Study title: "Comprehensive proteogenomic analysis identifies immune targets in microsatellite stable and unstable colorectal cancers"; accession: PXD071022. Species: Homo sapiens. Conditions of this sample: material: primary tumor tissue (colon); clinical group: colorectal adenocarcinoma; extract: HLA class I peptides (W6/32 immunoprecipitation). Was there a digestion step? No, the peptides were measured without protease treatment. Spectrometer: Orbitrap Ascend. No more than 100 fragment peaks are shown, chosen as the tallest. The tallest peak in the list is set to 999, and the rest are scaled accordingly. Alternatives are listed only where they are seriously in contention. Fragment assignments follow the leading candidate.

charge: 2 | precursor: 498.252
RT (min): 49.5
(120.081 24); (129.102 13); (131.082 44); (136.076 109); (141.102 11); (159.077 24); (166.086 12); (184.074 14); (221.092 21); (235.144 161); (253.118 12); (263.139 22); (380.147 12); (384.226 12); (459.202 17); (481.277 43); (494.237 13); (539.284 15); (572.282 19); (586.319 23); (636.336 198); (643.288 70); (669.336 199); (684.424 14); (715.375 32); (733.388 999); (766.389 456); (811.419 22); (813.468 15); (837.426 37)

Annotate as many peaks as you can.
y4 = 572.282, y5 = 669.336, y6 = 766.389, y7 = 837.426, b2 = 159.077, a2 = 131.082, imm(F) = 120.081, imm(Y) = 136.076

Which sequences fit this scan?
SAAPPSYFR
ID confidence: firm, 99%